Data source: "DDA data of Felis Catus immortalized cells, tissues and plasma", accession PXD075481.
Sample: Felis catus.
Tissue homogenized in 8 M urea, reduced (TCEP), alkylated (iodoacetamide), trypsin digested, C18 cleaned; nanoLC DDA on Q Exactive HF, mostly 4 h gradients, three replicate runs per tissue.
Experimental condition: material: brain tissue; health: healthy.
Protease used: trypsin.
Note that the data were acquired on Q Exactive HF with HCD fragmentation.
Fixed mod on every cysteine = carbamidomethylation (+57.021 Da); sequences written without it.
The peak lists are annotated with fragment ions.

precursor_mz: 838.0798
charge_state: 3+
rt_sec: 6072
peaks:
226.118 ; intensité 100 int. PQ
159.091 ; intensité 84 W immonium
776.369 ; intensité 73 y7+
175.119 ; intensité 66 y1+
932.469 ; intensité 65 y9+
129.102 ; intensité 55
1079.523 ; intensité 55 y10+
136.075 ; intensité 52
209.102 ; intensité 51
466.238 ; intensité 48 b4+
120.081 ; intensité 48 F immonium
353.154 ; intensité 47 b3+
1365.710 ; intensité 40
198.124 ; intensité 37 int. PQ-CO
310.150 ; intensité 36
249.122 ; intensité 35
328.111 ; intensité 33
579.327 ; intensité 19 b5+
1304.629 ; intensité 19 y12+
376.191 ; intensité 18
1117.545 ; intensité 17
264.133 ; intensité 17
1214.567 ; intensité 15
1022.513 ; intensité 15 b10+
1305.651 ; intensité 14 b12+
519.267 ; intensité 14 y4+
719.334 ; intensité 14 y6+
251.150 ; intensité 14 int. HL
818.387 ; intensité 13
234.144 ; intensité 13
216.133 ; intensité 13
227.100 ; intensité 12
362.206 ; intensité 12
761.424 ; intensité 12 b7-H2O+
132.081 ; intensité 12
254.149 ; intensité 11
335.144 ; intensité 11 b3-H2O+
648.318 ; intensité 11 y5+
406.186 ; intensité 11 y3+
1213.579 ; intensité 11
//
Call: TNHLITVEGGWPQFGVGAEICAR (prob. 0.99)
Molecular formula: C111H170N32O33S; Theoretical neutral mass: 2511.2329 Da; Bond coverage: 14 of 22; Organism: Felis catus